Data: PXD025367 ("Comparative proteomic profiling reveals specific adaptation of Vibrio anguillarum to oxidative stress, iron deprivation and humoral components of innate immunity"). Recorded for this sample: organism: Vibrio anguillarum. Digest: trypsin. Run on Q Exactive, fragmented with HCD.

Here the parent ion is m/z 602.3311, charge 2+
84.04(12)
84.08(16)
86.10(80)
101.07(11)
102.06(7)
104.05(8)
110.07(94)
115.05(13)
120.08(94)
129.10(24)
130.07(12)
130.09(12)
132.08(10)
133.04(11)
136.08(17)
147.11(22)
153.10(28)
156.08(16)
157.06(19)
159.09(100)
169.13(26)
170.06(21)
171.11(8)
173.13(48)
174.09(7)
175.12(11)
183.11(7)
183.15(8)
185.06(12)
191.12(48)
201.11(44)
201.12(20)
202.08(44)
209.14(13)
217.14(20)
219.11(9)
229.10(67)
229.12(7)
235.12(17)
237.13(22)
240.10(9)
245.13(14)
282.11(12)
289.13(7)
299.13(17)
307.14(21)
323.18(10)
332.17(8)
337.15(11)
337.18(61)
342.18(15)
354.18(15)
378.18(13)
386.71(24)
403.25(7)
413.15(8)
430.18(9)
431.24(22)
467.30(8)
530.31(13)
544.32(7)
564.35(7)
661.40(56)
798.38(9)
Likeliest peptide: SNPMLPPHVVL
Posterior probability: 0.85
Error: -0.4 ppm; Matched intensity: 29%; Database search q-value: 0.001; Measured neutral mass: 1202.648 Da; Order not shown by the fragments: S1-N2, H8-L11
Matched peaks: 467.30 [y4], 564.35 [y5 +P], 661.40 [y6 +P], 202.08 [b2 +SN], 299.13 [b3 +P], 430.18 [b4 +M], 185.06 [b2-NH3], 282.11 [b3-NH3], 413.15 [b4-NH3], 174.09 [a2], 332.17 [PPH internal], 342.18 [PML internal], 431.24 [PPHV internal], 530.31 [PPHVV internal], 86.10 [imm(L/I)], 104.05 [imm(M)], 110.07 [imm(H)]